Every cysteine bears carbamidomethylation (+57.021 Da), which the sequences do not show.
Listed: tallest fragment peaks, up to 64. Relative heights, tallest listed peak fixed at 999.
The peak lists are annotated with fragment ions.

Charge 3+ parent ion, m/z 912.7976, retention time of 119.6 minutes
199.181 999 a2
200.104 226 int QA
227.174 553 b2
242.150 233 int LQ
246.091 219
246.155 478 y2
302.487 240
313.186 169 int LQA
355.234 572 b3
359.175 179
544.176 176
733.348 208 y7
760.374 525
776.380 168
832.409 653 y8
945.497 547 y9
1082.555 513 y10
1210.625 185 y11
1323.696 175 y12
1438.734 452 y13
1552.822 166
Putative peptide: ILQAMDDALDVLDLQHIVETAGEAR
Probability correct: 90%
Elemental formula: C117H194N32O41S; Precursor mass error: -3.3 ppm; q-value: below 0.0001; Order taken from the database: A4-L12, E19-E23, A24-R25

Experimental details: The sample under study is from Microbacterium sp. Sample details: strain: HG3. Enzyme: trypsin. Spectrometer: Q Exactive HF.